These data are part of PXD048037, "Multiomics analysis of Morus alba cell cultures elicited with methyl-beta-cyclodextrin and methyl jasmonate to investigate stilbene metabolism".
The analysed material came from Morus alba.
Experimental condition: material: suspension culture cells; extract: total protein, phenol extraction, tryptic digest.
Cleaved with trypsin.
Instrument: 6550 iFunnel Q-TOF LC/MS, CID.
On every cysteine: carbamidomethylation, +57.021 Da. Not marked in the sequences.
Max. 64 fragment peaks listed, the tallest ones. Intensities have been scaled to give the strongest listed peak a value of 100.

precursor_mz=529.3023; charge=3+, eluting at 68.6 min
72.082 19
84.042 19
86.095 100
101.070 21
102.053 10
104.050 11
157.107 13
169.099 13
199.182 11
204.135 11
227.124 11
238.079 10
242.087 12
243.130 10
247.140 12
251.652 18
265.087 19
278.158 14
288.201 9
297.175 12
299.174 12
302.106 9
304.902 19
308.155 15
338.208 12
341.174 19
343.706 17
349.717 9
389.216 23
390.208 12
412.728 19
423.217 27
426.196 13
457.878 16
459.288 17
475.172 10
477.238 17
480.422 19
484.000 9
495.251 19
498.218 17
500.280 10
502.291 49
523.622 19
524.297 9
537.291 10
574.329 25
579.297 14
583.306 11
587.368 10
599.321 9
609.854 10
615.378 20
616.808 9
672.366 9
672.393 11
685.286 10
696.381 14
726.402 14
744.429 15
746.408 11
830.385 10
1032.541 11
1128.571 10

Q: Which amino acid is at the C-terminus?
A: Lysine, K.

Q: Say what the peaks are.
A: 204.135 is y2; 389.216 is y4; 502.291 is y5; 251.652 is y5(2+); 615.378 is y6; 744.429 is y7; 672.393 is y12(2+); 243.130 is b2; 500.280 is b4; 726.402 is y7-18; 599.321 is y11-18(2+); 583.306 is b5-18; 696.381 is b6-18; 412.728 is b7-18(2+); 523.622 is prec-17(3+); 299.174 is int(IGQ); 86.095 is imm. L/I; 101.070 is imm. Q

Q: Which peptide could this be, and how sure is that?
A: {"ELKETLQEIIGQGK": "90%"}

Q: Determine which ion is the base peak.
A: mz=86.095; ion=imm. L/I; description=the immonium ion of leucine or isoleucine

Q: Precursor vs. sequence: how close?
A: Theoretical m/z 529.2980; mass error +8.1 ppm.